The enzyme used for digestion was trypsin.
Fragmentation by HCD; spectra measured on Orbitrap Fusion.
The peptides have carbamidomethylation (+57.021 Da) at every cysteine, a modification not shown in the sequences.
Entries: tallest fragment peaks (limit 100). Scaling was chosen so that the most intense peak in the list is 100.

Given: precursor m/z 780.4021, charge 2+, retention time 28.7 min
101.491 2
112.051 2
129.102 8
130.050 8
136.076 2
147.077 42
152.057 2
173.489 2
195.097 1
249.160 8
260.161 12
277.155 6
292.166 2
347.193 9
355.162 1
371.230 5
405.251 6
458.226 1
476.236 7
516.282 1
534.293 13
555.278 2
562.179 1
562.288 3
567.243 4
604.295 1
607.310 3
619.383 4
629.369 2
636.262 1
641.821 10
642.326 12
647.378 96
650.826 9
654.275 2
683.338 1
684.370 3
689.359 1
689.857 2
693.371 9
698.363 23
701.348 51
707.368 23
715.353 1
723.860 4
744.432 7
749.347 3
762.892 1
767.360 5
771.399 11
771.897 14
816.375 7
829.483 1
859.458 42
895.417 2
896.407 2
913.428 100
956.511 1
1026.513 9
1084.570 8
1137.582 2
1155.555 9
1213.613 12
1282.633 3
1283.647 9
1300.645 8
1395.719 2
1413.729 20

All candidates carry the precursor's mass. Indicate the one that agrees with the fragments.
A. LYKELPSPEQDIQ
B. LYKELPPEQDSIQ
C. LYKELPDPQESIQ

C, i.e. LYKELPDPQESIQ.

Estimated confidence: confident, 99%
Interpreted peaks:
130.050 y1-NH3+
136.076 imm(Y)
147.077 y1+
249.160 a2+
260.161 y2+
277.155 b2+
292.166 YK internal
347.193 y3+
355.162 PQE internal
371.230 KEL internal
405.251 b3+
458.226 y4-H2O+
476.236 y4+
516.282 b4-H2O+
534.293 b4+
555.278 PQESI internal
567.243 PDPQE internal
604.295 y5+
607.310 b10++
619.383 a5+
629.369 b5-H2O+
641.821 b11-H2O++
642.326 y11++
647.378 b5+
650.826 b11++
654.275 PDPQES internal
683.338 y6-H2O+
698.363 b12-H2O++
701.348 y6+
707.368 b12++
715.353 y12-NH3++
723.860 y12++
744.432 b6+
771.399 precursor-H2O++
771.897 precursor-H2O++ isotope
816.375 y7+
859.458 b7+
895.417 y8-H2O+
896.407 y8-NH3+
913.428 y8+
956.511 b8+
1026.513 y9+
1084.570 b9+
1155.555 y10+
1213.613 b10+
1282.633 b11-H2O+
1283.647 y11+
1300.645 b11+
1395.719 b12-H2O+
1413.729 b12+